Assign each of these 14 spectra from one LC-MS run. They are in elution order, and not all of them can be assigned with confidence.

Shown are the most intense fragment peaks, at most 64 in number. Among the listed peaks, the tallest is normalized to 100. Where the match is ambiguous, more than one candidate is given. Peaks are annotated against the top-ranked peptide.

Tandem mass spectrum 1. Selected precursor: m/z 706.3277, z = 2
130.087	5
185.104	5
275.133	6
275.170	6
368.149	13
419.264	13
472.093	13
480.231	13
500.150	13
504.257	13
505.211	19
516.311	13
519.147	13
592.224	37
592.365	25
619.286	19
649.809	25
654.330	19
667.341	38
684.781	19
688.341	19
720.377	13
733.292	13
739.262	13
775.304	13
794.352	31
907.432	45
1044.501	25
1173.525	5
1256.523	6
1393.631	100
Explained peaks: 907.432: y8, 794.352: y7, 1044.501: y9, 505.211: b4, 368.149: b3
Candidates:
  ETHHISGEC(cam)VSR - 0.40
Observed mass: 1410.641 Da

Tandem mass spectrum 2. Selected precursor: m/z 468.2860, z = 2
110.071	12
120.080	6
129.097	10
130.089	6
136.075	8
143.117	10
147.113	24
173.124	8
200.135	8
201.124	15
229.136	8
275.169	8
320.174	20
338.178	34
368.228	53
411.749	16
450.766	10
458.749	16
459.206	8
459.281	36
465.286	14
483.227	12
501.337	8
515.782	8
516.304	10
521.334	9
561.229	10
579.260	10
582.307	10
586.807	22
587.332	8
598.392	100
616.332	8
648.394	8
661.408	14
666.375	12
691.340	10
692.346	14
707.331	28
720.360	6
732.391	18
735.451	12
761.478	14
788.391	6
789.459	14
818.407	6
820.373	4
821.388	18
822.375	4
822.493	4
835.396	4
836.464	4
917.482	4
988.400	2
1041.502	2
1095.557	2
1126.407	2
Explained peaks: 598.392: y5, 368.228: y6^2, 459.281: prec-H2O^2, 338.178: b3, 147.113: y1, 320.174: b3-H2O, 411.749: y7^2, 201.124: b2, 661.408: b6, 789.459: b7, 735.451: y6, 110.071: Imm-H, 275.169: y2, 501.337: y4, 130.089: y1-NH3, 822.493: y7
Candidates:
  LSHPLLQK - 0.85
Theoretical neutral mass: 934.5600 Da; Precursor mass error: -2.7 ppm; Share of listed intensity explained: 50%; Observed mass: 934.557 Da

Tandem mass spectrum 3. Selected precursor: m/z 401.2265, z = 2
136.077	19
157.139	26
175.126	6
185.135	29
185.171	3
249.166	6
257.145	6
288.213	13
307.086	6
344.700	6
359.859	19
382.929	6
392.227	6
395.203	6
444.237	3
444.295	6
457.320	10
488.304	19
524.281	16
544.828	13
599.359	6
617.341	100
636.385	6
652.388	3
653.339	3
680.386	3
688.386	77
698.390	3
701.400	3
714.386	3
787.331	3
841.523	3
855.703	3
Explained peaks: none
Candidates: no confident match
Observed mass: 800.438 Da

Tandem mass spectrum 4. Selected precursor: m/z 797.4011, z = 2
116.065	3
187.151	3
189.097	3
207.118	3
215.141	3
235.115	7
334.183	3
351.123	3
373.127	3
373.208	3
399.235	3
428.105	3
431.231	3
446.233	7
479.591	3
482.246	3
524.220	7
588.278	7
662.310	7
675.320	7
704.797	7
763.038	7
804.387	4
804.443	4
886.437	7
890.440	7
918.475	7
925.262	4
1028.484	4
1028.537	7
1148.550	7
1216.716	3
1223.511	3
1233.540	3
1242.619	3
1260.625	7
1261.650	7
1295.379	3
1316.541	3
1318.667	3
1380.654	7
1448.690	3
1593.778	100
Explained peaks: none
Candidates: unassigned
Observed mass: 1592.788 Da

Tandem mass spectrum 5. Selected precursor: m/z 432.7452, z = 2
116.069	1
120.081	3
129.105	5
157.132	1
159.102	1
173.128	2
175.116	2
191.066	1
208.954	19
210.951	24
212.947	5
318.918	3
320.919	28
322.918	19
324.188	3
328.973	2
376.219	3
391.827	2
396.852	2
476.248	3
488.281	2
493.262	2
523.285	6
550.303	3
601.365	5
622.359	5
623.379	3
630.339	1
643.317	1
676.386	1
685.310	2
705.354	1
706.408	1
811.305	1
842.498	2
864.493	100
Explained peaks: 523.285: y4, 622.359: y5, 376.219: y3, 120.081: Imm-F, 324.188: b3-H2O
Candidates:
  ELVFTQK - 0.75
Observed mass: 863.476 Da

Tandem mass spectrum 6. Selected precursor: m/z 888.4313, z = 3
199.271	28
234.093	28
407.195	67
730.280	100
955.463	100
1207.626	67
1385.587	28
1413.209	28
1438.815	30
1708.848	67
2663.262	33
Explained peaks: 955.463: b10, 407.195: b8^2, 1207.626: y11, 1708.848: y16, 2663.262: prec
Candidates:
  GSRPSAQEAAPTESSLTESTNLSNTK - 0.60
Observed mass: 2662.272 Da

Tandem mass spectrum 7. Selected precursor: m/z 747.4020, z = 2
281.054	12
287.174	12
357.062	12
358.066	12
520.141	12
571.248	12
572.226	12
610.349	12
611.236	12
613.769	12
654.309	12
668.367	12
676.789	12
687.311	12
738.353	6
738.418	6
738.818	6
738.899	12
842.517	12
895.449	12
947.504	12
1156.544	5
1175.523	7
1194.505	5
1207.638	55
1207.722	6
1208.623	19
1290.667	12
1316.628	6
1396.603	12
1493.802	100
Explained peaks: 1493.802: prec, 1207.638: y10, 287.174: b3, 668.367: y11^2, 738.899: prec-NH3^2, 947.504: y8, 1290.667: b11
Candidates:
  TGKPYPFEELKGK - 0.75
Observed mass: 1492.789 Da

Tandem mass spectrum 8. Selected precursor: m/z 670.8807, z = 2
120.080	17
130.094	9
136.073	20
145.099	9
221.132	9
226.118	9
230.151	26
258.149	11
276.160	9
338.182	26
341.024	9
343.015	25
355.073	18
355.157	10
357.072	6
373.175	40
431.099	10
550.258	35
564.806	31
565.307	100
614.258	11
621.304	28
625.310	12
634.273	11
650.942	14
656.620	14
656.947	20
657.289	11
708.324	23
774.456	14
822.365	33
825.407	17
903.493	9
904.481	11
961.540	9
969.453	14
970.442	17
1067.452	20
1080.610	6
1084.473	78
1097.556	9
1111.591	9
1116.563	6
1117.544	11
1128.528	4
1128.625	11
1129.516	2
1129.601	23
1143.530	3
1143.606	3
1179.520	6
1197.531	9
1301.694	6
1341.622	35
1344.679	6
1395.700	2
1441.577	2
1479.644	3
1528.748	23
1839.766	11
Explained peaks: none
Candidates: no confident match
Observed mass: 1339.747 Da

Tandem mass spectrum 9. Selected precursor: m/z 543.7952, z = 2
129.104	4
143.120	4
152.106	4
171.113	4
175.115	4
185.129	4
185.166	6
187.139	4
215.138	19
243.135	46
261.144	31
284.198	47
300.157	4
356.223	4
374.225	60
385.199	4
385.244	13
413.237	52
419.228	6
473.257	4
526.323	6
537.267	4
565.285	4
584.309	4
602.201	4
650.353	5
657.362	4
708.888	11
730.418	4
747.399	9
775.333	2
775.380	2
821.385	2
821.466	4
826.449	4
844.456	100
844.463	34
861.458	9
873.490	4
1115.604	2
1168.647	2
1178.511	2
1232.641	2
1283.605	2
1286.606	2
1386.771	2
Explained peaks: 844.456: y7, 243.135: b2, 215.138: a2, 747.399: y6, 419.228: b4-H2O, 650.353: y5, 129.104: y1-H2O, 537.267: y4, 584.309: PPLFE internal
Candidates:
  ELPPLFENK - 0.85
Theoretical neutral mass: 1085.5757 Da; Precursor mass error: +0.1 ppm; Share of listed intensity explained: 35%; Observed mass: 1085.576 Da

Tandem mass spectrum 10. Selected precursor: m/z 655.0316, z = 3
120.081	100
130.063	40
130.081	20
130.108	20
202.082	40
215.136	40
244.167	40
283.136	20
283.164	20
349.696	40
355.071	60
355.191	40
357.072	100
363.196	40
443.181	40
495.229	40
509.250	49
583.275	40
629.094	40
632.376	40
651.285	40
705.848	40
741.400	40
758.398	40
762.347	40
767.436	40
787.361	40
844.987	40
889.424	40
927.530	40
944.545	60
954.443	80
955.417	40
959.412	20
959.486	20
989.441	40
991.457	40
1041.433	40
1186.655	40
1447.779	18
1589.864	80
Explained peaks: none
Candidates: no peptide assigned
Observed mass: 1962.073 Da

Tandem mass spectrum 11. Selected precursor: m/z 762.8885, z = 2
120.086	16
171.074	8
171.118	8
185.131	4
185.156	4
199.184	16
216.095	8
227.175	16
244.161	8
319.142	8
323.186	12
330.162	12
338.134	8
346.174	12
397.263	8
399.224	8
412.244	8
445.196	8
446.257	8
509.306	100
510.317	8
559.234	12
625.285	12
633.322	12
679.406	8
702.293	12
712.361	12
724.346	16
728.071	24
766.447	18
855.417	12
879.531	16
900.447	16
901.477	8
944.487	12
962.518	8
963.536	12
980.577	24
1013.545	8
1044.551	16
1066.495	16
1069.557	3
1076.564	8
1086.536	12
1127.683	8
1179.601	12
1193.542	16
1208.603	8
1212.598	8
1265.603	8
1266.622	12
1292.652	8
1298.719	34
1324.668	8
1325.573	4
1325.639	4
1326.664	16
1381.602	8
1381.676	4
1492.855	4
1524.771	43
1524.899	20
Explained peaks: 724.346: y6, 1066.495: y9, 1326.664: y11, 346.174: b3, 625.285: y5, 712.361: y12^2, 1086.536: b10, 1179.601: y10
Candidates:
  TPFIDNLVGEYEK - 0.75
Observed mass: 1523.762 Da

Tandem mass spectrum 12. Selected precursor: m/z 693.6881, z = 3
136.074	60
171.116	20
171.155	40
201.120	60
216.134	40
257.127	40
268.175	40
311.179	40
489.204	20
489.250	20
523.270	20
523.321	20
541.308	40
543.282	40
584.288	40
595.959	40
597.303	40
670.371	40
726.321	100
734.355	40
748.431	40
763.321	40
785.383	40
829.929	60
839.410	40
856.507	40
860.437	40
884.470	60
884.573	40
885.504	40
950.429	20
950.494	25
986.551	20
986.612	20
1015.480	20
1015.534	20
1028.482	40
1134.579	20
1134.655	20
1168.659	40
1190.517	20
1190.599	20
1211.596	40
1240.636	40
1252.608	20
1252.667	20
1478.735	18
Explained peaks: none
Candidates: no peptide assigned
Observed mass: 2078.042 Da

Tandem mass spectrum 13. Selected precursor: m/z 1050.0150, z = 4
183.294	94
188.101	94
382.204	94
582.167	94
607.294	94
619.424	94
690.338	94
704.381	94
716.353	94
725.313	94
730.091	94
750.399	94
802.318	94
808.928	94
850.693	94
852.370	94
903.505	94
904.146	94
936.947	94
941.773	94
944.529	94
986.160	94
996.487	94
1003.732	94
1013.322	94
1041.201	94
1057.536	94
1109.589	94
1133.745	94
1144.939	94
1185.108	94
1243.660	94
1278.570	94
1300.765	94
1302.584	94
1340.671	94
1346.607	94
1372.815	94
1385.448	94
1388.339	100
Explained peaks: none
Candidates: no reliable match
Observed mass: 4196.031 Da

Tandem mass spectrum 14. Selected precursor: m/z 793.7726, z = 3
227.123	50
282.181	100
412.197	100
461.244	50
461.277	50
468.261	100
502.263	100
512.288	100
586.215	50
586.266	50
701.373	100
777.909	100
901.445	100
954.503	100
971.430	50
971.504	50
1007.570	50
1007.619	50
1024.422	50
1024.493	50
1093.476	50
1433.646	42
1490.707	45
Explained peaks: none
Candidates: unknown
Observed mass: 2378.296 Da

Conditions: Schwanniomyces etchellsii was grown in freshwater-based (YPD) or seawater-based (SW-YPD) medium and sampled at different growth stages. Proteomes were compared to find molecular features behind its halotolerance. Recorded for this sample: organism: Schwanniomyces etchellsii; strain: CECT 11406; material: yeast cells. Peptides were produced with trypsin as the protease. For these measurements the instrument was TripleTOF 6600+.